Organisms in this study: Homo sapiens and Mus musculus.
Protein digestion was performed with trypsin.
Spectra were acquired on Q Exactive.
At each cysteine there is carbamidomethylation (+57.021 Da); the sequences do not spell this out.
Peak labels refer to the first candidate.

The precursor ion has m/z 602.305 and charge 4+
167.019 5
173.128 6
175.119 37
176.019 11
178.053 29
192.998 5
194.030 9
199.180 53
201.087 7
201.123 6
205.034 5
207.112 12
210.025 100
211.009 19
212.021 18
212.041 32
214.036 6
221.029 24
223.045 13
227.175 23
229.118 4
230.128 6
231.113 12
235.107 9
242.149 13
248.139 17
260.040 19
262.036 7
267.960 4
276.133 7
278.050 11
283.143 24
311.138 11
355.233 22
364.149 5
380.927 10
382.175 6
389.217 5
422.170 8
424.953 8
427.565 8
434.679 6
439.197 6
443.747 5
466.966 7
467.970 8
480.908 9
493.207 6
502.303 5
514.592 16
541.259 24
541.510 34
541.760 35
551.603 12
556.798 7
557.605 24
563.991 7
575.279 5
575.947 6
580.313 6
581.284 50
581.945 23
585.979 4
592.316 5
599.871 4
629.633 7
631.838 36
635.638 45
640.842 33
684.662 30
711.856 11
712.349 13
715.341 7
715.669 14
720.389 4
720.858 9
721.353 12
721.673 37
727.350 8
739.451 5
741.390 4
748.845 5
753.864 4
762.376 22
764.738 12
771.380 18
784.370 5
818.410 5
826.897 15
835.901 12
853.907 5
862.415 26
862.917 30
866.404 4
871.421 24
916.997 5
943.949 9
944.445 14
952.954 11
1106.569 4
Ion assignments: 175.119: y1; 443.747: y8++; 556.798: y10++; 592.316: y11++; 640.842: y12++; 427.565: y12+++; 720.858: y13++; 480.908: y13+++; 771.380: y14++; 514.592: y14+++; 835.901: y15++; 557.605: y15+++; 871.421: y16++; 581.284: y16+++; 952.954: y17++; 635.638: y17+++; 684.662: y18+++; 727.350: y19+++; 227.175: b2; 355.233: b3; 502.303: b4; 631.838: y12-H2O++; 711.856: y13-H2O++; 712.349: y13-NH3++; 762.376: y14-H2O++; 826.897: y15-H2O++; 862.415: y16-H2O++; 943.949: y17-H2O++; 944.445: y17-NH3++; 199.180: a2; 201.087: int AE; 207.112: int YA-CO; 235.107: int YA; 242.149: int LQ; 248.139: int QF-CO; 276.133: int QF; 283.143: int FY-CO; 311.138: int FY; 364.149: int YAE; 382.175: int FYA; 389.217: int LQF; 439.197: int QFY; 721.353: y13++ 13C; 862.917: y16-H2O++ 13C
Proposed sequence: LLQFYAETCPAPERGGAVRDR (99%)
Modified residues: only the fixed ones
Theoretical neutral mass: 2405.1910 Da
Bond coverage: 12 of 20
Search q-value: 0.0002
Neutral mass: 2405.191 Da
Order not shown by the fragments: P12-E13, R14-D20